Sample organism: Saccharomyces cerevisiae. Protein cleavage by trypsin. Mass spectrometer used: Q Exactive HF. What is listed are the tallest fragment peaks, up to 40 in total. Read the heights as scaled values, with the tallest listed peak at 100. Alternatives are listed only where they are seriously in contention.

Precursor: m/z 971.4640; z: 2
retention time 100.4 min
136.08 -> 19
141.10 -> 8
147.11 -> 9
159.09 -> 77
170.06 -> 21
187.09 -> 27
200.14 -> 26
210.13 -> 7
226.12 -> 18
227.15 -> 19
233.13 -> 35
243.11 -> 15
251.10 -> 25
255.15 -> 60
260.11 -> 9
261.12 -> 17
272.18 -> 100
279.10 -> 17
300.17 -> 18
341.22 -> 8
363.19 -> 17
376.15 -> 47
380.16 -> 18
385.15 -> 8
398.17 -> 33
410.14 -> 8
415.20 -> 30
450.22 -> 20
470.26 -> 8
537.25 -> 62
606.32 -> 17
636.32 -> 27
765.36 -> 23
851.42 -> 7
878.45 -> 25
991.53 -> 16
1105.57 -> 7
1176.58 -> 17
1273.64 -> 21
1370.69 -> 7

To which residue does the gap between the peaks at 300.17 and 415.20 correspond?
Spacing 115.03 -> aspartate (D), residue mass 115.03.

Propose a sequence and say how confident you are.
WIDYMQNLLEVSSTDK, high

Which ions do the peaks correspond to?
- imm(Y), 136.08
- y1, 147.11
- imm(W), 159.09
- internal QN, 243.11
- internal DY-CO, 251.10
- internal MQ, 260.11
- a2, 272.18
- internal DY, 279.10
- b2, 300.17
- internal NLL, 341.22
- y3, 363.19
- internal DYM, 410.14
- b3, 415.20
- y4, 450.22
- internal NLLE, 470.26
- y5, 537.25
- y6, 636.32
- y7, 765.36
- y8, 878.45
- y9, 991.53
- y10, 1105.57

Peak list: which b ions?
b2 and b3.

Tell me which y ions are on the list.
y1, y3, y4, y5, y6, y7, y8, y9 and y10.

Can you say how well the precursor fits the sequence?
Expected m/z 971.4668; deviation -2.8 ppm.